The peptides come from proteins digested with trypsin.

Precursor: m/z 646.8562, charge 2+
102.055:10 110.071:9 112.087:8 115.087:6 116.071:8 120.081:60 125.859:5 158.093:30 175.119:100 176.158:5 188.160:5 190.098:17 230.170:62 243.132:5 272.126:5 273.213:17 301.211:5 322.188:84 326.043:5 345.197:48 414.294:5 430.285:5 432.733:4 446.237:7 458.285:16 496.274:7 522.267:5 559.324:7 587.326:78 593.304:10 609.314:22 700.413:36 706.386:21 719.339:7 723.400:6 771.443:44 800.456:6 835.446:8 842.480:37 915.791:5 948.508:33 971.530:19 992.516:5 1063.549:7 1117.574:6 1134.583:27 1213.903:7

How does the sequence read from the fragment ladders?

Precursor at m/z 646.8562 and 2+, hence neutral mass 1291.698 Da.

y series from the C-terminal end, starting value H2O + H+ (19.018):
y1 175.119: +156.101 = R
y2 322.188: +147.069 = F
y4 522.267: +200.079 = a mass that would fit A + E
y5 593.304: +71.037 = A
y6 706.386: +113.082 = L/I
y8 948.508: +242.122 = a mass that would fit E + L/I
The gap from the last y ion to the whole peptide (MH+) is 344.20, which corresponds to D with the terminal +229.16

Stepping through the b ions from the N-terminus, beginning from a proton (1.007):
b1 345.197: +344.190 = D with the terminal +229.16
b2 458.285: +113.088 = L/I
b3 587.326: +129.041 = E
b4 700.413: +113.087 = L/I
b5 771.443: +71.030 = A
b6 842.480: +71.037 = A
b7 971.530: +129.050 = E
From the final b ion to the full peptide (MH+, water subtracted): 303.16 = a mass that would fit F + R

So the match is (tmt)-DLEIAAEFR, and its mass works out to 1291.698 Da. The ladders do not distinguish L from I.

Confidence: firm
Interpreted peaks: y1 at 175.119; y2 at 322.188; y4 at 522.267; y5 at 593.304; y6 at 706.386; y8 at 948.508; b1 at 345.197; b2 at 458.285; b3 at 587.326; b4 at 700.413; b5 at 771.443; b6 at 842.480; b7 at 971.530; y1-NH3 at 158.093; a2 at 430.285; a3 at 559.324; internal LE at 243.132; internal AAE at 272.126; imm. E at 102.055; imm. R-NH3 at 112.087; imm. F at 120.081; whole tag at 230.170